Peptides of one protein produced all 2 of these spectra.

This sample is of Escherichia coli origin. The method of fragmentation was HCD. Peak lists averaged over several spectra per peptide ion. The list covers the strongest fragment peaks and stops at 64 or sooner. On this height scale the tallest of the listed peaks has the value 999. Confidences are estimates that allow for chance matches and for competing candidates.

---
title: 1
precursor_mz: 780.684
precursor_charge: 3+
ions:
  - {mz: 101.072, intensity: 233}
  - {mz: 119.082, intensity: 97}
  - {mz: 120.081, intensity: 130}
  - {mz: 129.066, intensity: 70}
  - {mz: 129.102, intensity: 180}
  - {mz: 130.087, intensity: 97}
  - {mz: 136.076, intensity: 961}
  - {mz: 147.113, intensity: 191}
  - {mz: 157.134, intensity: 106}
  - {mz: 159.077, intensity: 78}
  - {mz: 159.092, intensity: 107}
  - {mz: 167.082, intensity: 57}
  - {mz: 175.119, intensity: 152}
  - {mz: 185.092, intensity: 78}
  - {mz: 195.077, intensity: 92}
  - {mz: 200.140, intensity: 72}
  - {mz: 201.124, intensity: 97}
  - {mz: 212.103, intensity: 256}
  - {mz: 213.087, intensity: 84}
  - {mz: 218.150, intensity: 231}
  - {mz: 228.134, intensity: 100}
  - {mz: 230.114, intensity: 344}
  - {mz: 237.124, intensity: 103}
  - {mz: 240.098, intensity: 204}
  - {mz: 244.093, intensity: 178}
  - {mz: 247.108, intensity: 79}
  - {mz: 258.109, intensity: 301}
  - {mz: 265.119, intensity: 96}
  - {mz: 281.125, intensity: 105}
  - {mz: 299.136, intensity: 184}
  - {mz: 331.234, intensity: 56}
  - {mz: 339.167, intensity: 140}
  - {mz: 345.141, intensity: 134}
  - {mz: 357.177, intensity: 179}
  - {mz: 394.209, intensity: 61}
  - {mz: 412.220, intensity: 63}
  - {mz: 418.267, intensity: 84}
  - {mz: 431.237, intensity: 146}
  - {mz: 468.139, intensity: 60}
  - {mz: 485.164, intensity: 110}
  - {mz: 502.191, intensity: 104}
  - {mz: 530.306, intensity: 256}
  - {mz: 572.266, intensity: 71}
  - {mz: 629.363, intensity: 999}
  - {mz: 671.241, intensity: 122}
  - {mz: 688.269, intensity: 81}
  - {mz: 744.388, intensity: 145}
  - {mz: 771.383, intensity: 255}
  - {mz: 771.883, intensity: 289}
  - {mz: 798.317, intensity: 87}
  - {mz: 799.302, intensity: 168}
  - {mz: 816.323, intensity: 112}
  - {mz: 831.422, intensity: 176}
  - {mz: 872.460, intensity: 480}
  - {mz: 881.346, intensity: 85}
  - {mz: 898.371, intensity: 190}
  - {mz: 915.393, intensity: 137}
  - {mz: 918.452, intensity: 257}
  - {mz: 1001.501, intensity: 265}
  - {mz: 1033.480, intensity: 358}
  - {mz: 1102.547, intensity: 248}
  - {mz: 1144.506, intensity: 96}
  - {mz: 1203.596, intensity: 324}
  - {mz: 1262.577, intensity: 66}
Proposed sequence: TGDNNWQVYTQDSSDPNSIAK
Reliability: very high
Other contenders: none found
Ions assigned: Imm-Q at 101.072, y1-H2O at 129.102, y1-NH3 at 130.087, Imm-Y at 136.076, y1 at 147.113, b2 at 159.077, Imm-W at 159.092, int DP-CO at 185.092, y2-H2O at 200.140, y2-NH3 at 201.124, int PN at 212.103, int DP at 213.087, y2 at 218.150, int QV at 228.134, int TQ at 230.114, int YT-CO at 237.124, int QD at 244.093, int YT-H2O at 247.108, int YT at 265.119, int PNS-H2O at 281.125, int PNS at 299.136, y3 at 331.234, int TQD at 345.141, int PNSI at 412.220, y4 at 418.267, b5-NH3 at 485.164, b5 at 502.191, y11-H2O^2 at 572.266, y6 at 629.363, b6-NH3 at 671.241, b6 at 688.269, y7 at 744.388, b7-H2O at 798.317, b7-NH3 at 799.302, b7 at 816.323, y8 at 831.422, b8-NH3 at 898.371, b8 at 915.393, y9 at 918.452, y10 at 1033.480, y11-NH3 at 1144.506, y12 at 1262.577

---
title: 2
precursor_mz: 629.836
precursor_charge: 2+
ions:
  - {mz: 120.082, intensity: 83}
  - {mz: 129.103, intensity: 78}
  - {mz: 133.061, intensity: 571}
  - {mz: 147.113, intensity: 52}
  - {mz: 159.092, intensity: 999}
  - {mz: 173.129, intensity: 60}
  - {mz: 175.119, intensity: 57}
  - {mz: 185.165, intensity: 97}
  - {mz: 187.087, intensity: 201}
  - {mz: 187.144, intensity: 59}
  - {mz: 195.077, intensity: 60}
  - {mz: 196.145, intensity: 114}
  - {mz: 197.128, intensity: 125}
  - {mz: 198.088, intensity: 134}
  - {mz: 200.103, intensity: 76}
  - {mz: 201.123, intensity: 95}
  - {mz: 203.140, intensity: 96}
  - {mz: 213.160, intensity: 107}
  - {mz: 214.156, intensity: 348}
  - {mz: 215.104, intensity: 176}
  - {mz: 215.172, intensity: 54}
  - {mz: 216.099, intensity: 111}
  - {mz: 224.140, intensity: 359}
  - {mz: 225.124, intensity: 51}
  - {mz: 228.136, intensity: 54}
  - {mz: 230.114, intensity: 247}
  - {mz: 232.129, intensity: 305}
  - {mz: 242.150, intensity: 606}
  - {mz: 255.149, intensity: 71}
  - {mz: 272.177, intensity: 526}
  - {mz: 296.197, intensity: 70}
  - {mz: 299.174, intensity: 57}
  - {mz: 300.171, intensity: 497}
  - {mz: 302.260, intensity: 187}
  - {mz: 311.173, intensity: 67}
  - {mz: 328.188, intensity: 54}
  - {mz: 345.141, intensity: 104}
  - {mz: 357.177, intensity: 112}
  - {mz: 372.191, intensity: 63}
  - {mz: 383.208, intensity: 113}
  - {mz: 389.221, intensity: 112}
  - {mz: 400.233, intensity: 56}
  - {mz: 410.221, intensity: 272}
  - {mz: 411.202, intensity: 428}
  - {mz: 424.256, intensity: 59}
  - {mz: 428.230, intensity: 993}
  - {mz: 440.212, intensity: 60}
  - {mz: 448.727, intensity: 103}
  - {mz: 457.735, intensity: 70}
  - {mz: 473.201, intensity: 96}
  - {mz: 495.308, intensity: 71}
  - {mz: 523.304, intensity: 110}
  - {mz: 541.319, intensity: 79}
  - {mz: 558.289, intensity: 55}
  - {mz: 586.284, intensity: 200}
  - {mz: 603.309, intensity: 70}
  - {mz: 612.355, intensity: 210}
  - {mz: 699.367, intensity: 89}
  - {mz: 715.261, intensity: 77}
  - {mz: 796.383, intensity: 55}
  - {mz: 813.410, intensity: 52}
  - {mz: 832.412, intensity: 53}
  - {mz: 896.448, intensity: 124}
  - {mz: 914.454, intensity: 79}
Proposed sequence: TQDQILNTLVN
Reliability: very high
Other contenders: none found
Ions assigned: y1 at 133.061, y2-NH3 at 215.104, b2 at 230.114, y2 at 232.129, y3-NH3 at 328.188, b3 at 345.141, b4 at 473.201, a5 at 558.289, b5 at 586.284, b6 at 699.367, b7-NH3 at 796.383, b7 at 813.410, b8-H2O at 896.448, b8 at 914.454

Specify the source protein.
Flagellar hook protein FlgE (flgE, P75937).

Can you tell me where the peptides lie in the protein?
TGDNNWQVYTQDSSDPNSIAK (203-223), TQDQILNTLVN (390-400).

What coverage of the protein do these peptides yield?
They cover 8% of the protein, 32 of its 402 residues.